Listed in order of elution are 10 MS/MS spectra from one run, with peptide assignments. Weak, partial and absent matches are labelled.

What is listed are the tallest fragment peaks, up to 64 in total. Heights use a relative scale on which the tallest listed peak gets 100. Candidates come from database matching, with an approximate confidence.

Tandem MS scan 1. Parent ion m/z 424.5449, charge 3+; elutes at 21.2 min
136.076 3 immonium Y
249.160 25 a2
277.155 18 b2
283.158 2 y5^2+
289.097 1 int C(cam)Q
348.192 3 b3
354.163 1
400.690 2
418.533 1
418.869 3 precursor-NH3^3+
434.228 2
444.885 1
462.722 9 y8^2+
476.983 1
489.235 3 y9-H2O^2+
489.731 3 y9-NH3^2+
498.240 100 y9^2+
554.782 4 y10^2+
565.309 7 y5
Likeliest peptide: YLAAC(cam)QPPHSK
Reliability: very likely
Alternative assignments: none in contention

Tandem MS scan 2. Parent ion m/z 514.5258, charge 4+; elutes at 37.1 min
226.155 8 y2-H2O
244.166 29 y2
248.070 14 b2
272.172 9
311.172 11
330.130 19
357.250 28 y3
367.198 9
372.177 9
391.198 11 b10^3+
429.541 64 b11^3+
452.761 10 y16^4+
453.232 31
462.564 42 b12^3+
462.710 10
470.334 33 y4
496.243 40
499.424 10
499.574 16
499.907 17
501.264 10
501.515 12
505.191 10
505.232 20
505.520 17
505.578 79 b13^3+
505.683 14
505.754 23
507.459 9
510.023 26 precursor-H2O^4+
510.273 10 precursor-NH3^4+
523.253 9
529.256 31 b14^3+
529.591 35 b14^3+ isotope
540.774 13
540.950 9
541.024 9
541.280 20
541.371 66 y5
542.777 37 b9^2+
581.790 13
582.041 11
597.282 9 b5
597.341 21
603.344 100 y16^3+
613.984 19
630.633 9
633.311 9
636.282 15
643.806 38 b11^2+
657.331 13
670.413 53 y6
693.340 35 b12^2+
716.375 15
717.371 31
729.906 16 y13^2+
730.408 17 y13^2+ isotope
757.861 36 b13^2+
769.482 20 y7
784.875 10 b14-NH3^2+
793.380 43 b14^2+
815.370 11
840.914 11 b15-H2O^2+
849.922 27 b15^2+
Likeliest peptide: SC(cam)HVIPRPHSDVEAILPK
Reliability: near certain
Alternative assignments: none in contention

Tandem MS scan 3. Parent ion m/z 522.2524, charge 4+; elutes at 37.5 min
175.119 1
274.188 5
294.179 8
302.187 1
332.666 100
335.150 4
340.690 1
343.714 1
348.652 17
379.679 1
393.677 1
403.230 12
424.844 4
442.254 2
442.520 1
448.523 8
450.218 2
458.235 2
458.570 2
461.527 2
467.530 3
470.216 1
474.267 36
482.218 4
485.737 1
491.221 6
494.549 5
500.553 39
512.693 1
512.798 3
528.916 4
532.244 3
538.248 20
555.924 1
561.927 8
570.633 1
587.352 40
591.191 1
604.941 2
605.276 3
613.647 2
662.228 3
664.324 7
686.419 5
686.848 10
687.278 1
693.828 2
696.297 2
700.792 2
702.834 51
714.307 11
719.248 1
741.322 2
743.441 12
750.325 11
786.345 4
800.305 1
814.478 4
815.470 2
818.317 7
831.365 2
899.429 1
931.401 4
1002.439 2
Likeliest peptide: unassigned

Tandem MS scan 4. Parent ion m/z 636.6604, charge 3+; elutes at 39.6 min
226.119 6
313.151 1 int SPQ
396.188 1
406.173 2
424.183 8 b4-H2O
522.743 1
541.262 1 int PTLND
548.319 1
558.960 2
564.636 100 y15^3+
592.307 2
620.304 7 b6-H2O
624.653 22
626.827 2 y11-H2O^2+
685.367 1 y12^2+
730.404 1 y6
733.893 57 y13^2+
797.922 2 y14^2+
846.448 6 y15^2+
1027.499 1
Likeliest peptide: ESPQPVPTLNDQMARPK
Reliability: very likely
Alternative assignments: none in contention

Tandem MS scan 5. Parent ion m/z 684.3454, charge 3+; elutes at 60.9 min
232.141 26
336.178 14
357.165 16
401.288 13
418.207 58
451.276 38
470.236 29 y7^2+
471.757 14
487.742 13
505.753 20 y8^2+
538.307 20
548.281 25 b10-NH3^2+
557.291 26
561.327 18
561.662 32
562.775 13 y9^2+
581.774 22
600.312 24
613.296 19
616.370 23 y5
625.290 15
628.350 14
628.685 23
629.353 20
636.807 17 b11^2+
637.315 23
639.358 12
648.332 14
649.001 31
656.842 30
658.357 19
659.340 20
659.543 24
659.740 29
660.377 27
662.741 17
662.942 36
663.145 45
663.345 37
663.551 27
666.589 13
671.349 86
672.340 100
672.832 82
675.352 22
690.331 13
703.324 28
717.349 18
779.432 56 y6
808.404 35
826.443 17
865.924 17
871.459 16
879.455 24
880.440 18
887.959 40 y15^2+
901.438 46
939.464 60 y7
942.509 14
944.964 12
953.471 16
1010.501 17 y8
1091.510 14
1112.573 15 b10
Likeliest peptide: FESIHILSNAC(cam)YNLLEK
Reliability: very likely
Alternative assignments: none in contention

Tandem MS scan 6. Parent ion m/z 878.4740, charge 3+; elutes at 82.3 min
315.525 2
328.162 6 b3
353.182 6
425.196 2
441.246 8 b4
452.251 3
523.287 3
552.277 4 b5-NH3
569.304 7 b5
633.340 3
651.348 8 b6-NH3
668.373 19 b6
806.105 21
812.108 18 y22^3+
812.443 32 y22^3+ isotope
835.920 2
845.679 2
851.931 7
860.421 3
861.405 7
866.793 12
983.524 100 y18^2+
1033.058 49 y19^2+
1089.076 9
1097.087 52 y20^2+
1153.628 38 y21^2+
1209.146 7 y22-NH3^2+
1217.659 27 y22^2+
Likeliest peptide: AQQLQVPVVVSIVDAHGTETVTWR
Reliability: very likely
Alternative assignments: none in contention

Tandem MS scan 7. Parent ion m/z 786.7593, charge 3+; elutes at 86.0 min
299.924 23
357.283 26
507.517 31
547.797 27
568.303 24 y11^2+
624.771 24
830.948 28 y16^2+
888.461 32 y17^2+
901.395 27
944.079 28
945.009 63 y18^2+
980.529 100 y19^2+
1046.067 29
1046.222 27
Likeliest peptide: DLGIALDVANQLHVPMPLGAASR
Reliability: toss-up
Alternative assignments: none in contention

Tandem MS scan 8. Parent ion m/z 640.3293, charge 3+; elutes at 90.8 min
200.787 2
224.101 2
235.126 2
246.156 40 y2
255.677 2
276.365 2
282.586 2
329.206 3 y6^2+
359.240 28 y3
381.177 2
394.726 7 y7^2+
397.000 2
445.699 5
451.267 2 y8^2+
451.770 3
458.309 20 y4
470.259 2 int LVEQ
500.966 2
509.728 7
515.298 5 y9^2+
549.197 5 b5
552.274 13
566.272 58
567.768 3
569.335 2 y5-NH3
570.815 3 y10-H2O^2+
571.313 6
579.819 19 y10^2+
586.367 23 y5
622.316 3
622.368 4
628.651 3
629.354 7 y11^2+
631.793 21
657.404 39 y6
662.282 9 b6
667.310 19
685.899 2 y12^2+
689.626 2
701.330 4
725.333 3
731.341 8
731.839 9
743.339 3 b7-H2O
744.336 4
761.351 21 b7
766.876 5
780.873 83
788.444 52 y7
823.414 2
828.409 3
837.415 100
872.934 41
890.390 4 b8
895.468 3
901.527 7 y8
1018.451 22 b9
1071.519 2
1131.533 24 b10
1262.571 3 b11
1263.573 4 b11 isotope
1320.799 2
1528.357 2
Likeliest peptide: MSSNELVEQIMAQVIAR
Reliability: near certain
Alternative assignments: none in contention

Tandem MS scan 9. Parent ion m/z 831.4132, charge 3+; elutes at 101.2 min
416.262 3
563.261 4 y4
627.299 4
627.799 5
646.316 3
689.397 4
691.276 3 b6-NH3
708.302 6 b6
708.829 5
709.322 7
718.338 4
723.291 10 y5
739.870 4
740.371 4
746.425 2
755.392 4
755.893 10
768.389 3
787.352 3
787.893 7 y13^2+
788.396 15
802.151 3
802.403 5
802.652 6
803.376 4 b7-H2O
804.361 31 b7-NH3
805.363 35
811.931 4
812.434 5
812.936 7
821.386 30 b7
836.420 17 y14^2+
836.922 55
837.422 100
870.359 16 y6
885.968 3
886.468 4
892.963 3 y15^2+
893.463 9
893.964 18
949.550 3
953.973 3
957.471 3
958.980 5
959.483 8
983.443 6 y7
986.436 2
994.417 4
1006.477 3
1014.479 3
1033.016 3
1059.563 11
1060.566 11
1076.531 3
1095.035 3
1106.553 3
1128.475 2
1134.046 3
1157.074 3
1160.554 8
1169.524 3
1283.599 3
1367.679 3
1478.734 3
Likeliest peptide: NLDSFMLPPPVLNALFC(cam)EQMR
Reliability: very likely
Alternative assignments: none in contention

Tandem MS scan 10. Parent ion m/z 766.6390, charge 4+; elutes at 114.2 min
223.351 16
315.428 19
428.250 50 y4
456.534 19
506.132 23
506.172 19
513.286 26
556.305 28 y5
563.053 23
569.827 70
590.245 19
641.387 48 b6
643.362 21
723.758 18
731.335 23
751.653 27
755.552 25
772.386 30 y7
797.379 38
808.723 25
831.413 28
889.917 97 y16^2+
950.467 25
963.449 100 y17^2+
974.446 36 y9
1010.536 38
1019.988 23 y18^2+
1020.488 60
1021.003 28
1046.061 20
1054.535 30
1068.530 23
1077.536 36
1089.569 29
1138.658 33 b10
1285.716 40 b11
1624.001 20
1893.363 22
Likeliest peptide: TLLEAIQQQLFWFSAELASDSEQPSPK
Reliability: very likely
Alternative assignments: none in contention

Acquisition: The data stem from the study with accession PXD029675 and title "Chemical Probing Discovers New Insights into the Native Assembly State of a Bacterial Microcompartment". Taxon: Salmonella enterica subsp. enterica serovar Typhimurium str. LT2. Microcompartments cross-linked with DSSO (1 h, room temperature), quenched with DTT, S-Trap trypsin digestion; Orbitrap Fusion Lumos with ETD, MS2 or MS2-MS3 acquisition for cross-link identification. Recorded for this sample: strain: LT2; treatment: DSSO cross-linker. Digestion protease: trypsin. Run on Orbitrap Fusion Lumos, fragmented with CID.